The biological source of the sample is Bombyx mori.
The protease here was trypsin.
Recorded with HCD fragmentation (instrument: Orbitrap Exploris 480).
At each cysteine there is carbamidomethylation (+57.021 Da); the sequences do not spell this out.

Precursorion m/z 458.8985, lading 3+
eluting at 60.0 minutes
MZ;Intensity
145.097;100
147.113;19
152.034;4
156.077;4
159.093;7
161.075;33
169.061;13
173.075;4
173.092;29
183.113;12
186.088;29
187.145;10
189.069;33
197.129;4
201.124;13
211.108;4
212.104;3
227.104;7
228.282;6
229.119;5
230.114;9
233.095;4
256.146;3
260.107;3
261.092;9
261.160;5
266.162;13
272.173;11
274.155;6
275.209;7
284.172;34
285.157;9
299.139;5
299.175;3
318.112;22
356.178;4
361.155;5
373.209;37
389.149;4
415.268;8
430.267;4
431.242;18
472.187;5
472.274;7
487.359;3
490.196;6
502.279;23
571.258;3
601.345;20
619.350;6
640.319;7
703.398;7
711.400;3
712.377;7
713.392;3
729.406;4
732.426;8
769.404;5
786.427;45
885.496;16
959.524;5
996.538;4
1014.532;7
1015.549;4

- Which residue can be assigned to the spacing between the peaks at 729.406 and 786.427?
  Peak-to-peak difference 57.021; matches glycine (G), residue mass 57.021.

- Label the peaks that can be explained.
  145.097 = a2; 147.113 = y1; 161.075 = GM-CO internal; 173.092 = b2; 186.088 = GQ internal; 189.069 = GM internal; 201.124 = EV-CO internal; 211.108 = EV-H2O internal; 212.104 = b3-H2O; 229.119 = EV internal; 230.114 = b3; 233.095 = ME-CO internal; 260.107 = AGM internal; 261.092 = ME internal; 266.162 = y2-H2O; 284.172 = y2; 285.157 = VGQ internal; 318.112 = GME internal; 361.155 = b4; 389.149 = AGME internal; 431.242 = y3; 472.187 = b5-H2O; 490.196 = b5; 502.279 = y4; 571.258 = b6-H2O; 601.345 = y5; 712.377 = y6-NH3; 729.406 = y6; 769.404 = y7-NH3; 786.427 = y7; 885.496 = y8; 1014.532 = y9

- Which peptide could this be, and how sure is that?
  TAGMEVGQVAFHK
ID confidence: firm
Close rivals: none

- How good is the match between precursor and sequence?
  Computed m/z 458.8993, giving -1.8 ppm error.